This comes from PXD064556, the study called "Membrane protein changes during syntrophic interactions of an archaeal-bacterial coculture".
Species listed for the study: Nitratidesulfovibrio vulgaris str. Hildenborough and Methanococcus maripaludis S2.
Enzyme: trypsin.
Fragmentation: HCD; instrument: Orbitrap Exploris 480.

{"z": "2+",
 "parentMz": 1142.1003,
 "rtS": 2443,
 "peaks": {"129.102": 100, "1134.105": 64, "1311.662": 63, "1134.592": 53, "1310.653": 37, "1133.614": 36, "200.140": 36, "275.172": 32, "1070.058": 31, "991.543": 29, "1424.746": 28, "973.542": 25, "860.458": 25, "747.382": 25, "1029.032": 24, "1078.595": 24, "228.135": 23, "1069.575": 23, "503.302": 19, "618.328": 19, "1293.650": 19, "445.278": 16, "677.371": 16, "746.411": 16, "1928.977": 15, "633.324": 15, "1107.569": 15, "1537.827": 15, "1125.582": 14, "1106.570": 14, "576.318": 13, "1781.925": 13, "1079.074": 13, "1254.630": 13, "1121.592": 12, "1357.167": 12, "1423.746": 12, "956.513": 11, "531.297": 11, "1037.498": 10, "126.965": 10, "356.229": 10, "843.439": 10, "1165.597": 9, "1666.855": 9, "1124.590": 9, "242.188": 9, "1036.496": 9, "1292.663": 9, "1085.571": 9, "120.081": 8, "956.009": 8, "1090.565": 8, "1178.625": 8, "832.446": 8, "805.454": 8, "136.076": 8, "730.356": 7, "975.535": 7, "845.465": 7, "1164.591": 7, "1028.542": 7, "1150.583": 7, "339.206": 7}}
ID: NLKFDELIGFDWKTMGLKQ
Probability: 99%
Modifications: none; Elemental formula: C106H163N25O29S; Monoisotopic mass: 2282.1769 Da; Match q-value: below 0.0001; Protein match: H(2)/formate:CoB-CoM heterodisulfide,ferredoxin reductase subunit C2 (hdrC2, Q6LYD7); Protein positions: 166-184; Protein's organism: Methanococcus maripaludis; Residues the ladder does not order: N1-L2, E6-L7, G9-F10, G16-L17, K18-Q19
Ion assignments:
120.08 imm F
200.14 a2
228.14 b2
275.17 y2
339.21 b3-NH3
356.23 b3
445.28 y4
503.30 b4
576.32 y5
618.33 b5
677.37 y6
805.45 y7
843.44 b7-NH3
860.46 b7
956.51 b8-NH3
973.54 b8
991.54 y8
1028.54 y17++
1106.57 y9
1107.57 y9 isotope
1292.66 b11
1293.65 y11-NH3
1310.65 y11
1423.75 y12